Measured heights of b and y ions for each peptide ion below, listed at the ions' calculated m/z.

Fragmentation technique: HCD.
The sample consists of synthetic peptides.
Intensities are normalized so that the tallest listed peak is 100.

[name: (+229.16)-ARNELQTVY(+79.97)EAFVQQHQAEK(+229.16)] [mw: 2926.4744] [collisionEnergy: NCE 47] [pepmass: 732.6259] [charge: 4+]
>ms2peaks
229.158 | 9.0 "b2²⁺"
286.179 | 6.0 "b3²⁺"
301.207 | 13.0 "b1"
350.701 | 36.0 "b4²⁺"
376.276 | 100.0 "y1"
407.243 | 6.0 "b5²⁺"
471.272 | 50.0 "b6²⁺"
505.318 | 41.0 "y2"
521.796 | 80.0 "b7²⁺"
571.330 | 98.0 "b8²⁺"
576.355 | 95.0 "y3"
692.845 | 67.0 "b9²⁺"
700.394 | 18.0 "b4"
704.414 | 50.0 "y4"
743.370 | 24.0 "y16³⁺"
757.366 | 88.0 "b10²⁺"
792.885 | 38.0 "b11²⁺"
813.478 | 17.0 "b5"
841.473 | 20.0 "y5"
941.537 | 14.0 "b6"
1042.584 | 10.0 "b7"
1141.653 | 7.0 "b8"

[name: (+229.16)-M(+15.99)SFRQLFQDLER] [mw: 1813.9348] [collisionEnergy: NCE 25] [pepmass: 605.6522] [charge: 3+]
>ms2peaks
175.119 | 42.8 "y1"
384.207 | 14.3 "b4²⁺"
417.246 | 57.1 "y3"
699.856 | 100.0 "b9²⁺"
820.919 | 57.1 "b11²⁺"

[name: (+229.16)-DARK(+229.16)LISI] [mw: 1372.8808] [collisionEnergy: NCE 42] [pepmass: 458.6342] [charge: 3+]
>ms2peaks
132.102 | 13.4 "y1"
219.134 | 20.7 "y2"
286.671 | 11.0 "b3²⁺"
345.197 | 100.0 "b1"
416.234 | 13.4 "b2"
465.300 | 2.4 "b4²⁺"
515.353 | 52.4 "y7²⁺"
521.842 | 6.1 "b5²⁺"
572.335 | 8.5 "b3"
802.560 | 1.2 "y5"

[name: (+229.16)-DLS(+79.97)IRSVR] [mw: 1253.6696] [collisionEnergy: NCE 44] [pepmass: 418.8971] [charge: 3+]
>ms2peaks
175.119 | 55.0 "y1"
259.164 | 4.0 "y4²⁺"
274.187 | 11.0 "y2"
315.706 | 10.0 "y5²⁺"
345.197 | 87.0 "b1"
361.219 | 47.0 "y3"
458.281 | 100.0 "b2"
517.320 | 1.0 "y4"

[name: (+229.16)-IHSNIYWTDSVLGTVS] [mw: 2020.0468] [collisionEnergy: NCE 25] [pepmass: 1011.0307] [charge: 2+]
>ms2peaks
205.118 | 5.4 "y2"
343.254 | 8.1 "b1"
363.187 | 5.4 "y4"
476.271 | 35.1 "y5"
480.313 | 10.8 "b2"
622.835 | 18.9 "b8²⁺"
680.348 | 51.4 "b9²⁺"
723.864 | 100.0 "b10²⁺"
773.399 | 62.2 "b11²⁺"
794.472 | 37.8 "b5"
829.941 | 89.2 "b12²⁺"
858.451 | 54.1 "b13²⁺"
908.975 | 27.0 "b14²⁺"
957.536 | 32.4 "b6"
1143.615 | 21.6 "b7"
1545.790 | 8.1 "b11"

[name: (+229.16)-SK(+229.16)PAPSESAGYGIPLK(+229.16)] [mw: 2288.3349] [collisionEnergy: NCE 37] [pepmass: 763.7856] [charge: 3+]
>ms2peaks
293.710 | 10.0 "y3²⁺"
317.202 | 4.0 "b1"
337.734 | 6.0 "b2²⁺"
376.276 | 41.0 "y1"
386.260 | 2.0 "b3²⁺"
421.779 | 13.0 "b4²⁺"
470.305 | 1.0 "b5²⁺"
489.360 | 15.0 "y2"
513.821 | 7.0 "b6²⁺"
578.342 | 22.0 "b7²⁺"
586.413 | 100.0 "y3"
621.858 | 25.0 "b8²⁺"
657.377 | 15.0 "b9²⁺"
674.460 | 12.0 "b2"
685.888 | 40.0 "b10²⁺"
699.497 | 4.0 "y4"
756.518 | 10.0 "y5"
767.419 | 11.0 "b11²⁺"
771.513 | 1.0 "b3"
795.930 | 25.0 "b12²⁺"
842.550 | 10.0 "b4"
852.472 | 3.0 "b13²⁺"
919.581 | 3.0 "y6"
976.603 | 4.0 "y7"
1026.635 | 1.0 "b6"
1047.640 | 2.0 "y8"
1134.672 | 1.0 "y9"
1155.677 | 2.0 "b7"
1242.709 | 2.0 "b8"
1313.747 | 1.0 "b9"
1370.768 | 4.0 "b10"
1447.799 | 1.0 "y12"
1590.853 | 3.0 "b12"

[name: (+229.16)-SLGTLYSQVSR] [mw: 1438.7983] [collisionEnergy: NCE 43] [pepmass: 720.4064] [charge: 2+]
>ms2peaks
175.119 | 97.0 "y1"
262.151 | 27.0 "y2"
317.202 | 100.0 "b1"
361.219 | 14.0 "y3"
430.286 | 28.0 "b2"
487.308 | 32.0 "b3"
489.278 | 14.0 "y4"
576.310 | 18.0 "y5"
588.355 | 97.0 "b4"
701.440 | 100.0 "b5"
739.373 | 16.0 "y6"
852.457 | 10.0 "y7"
864.503 | 35.0 "b6"
951.535 | 17.0 "b7"
953.505 | 7.0 "y8"
1010.527 | 24.0 "y9"
1079.593 | 12.0 "b8"
1123.611 | 16.0 "y10"

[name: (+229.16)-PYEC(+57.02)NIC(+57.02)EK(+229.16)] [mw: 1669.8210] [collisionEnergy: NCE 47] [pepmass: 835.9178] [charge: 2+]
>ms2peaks
327.223 | 13.0 "b1"
376.276 | 97.0 "y1"
490.286 | 79.0 "b2"
505.318 | 30.0 "y2"
619.329 | 100.0 "b3"
665.349 | 51.0 "y3"
778.433 | 11.0 "y4"
779.360 | 36.0 "b4"
892.476 | 5.0 "y5"
893.402 | 56.0 "b5"
1006.487 | 5.0 "b6"

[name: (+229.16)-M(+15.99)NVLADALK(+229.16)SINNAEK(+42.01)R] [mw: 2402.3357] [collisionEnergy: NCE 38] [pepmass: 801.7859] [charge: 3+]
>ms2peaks
175.119 | 23.0 "y1"
345.224 | 41.0 "y2"
545.304 | 5.0 "y4"
590.317 | 6.0 "b3"
665.886 | 12.0 "y9²⁺"
703.401 | 6.0 "b4"
715.926 | 8.0 "b9²⁺"
722.428 | 9.0 "y10²⁺"
757.946 | 100.0 "y11²⁺"
759.442 | 5.0 "b10²⁺"
773.390 | 8.0 "y6"
815.460 | 10.0 "y12²⁺"
850.978 | 11.0 "y13²⁺"
873.005 | 4.0 "b12²⁺"
886.474 | 7.0 "y7"
889.465 | 13.0 "b6"
907.520 | 15.0 "y14²⁺"
930.027 | 6.0 "b13²⁺"
957.055 | 4.0 "y15²⁺"
960.502 | 4.0 "b7"
973.506 | 18.0 "y8"
1014.076 | 16.0 "y16²⁺"
1030.067 | 5.0 "b15²⁺"
1115.119 | 5.0 "b16²⁺"

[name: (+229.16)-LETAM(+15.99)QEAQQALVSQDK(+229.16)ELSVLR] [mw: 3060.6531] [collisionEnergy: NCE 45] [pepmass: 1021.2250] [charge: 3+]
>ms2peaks
175.119 | 45.0 "y1"
288.203 | 7.0 "y2"
343.254 | 45.0 "b1"
387.271 | 6.0 "y3"
472.297 | 63.0 "b2"
474.303 | 12.0 "y4"
537.348 | 19.0 "y7²⁺"
573.345 | 61.0 "b3"
587.388 | 27.0 "y5"
594.861 | 2.0 "y8²⁺"
644.382 | 100.0 "b4"
658.890 | 2.0 "y9²⁺"
702.406 | 7.0 "y10²⁺"
716.430 | 8.0 "y6"
751.941 | 3.0 "y11²⁺"
791.417 | 25.0 "b5"
844.001 | 2.0 "y13²⁺"
919.476 | 6.0 "b6"
1048.518 | 11.0 "b7"
1073.688 | 38.0 "y7"
1119.555 | 7.0 "b8"
1188.715 | 9.0 "y8"
1316.774 | 5.0 "y9"
1403.806 | 18.0 "y10"
1502.874 | 12.0 "y11"
1615.958 | 6.0 "y12"
1686.995 | 4.0 "y13"

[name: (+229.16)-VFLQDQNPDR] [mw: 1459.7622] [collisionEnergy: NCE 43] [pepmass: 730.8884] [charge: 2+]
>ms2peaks
175.119 | 100.0 "y1"
329.239 | 69.0 "b1"
387.199 | 31.0 "y3"
476.307 | 52.0 "b2"
501.242 | 9.0 "y4"
589.391 | 27.0 "b3"
629.300 | 59.0 "y5"
717.450 | 14.0 "b4"
744.327 | 5.0 "y6"
832.477 | 34.0 "b5"
872.386 | 6.0 "y7"
960.535 | 7.0 "b6"
985.470 | 7.0 "y8"
1074.578 | 5.0 "b7"
1132.538 | 17.0 "y9"

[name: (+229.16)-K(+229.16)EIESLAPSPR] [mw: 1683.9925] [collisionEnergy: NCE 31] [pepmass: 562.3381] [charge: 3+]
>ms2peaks
175.119 | 20.0 "y1"
228.632 | 4.0 "y4²⁺"
272.172 | 11.0 "y2"
294.218 | 13.0 "b1²⁺"
358.739 | 72.0 "b2²⁺"
415.281 | 32.0 "b3²⁺"
456.257 | 30.0 "y4"
479.802 | 52.0 "b4²⁺"
523.318 | 39.0 "b5²⁺"
527.294 | 21.0 "y5"
579.860 | 45.0 "b6²⁺"
615.379 | 100.0 "b7²⁺"
640.378 | 9.0 "y6"
663.905 | 4.0 "b8²⁺"
707.421 | 33.0 "b9²⁺"
716.471 | 2.0 "b2"
727.410 | 25.0 "y7"
755.948 | 7.0 "b10²⁺"
829.555 | 1.0 "b3"
856.452 | 21.0 "y8"
958.597 | 2.0 "b4"
969.536 | 13.0 "y9"
1045.629 | 2.0 "b5"
1098.579 | 6.0 "y10"
1158.714 | 2.0 "b6"
1229.751 | 5.0 "b7"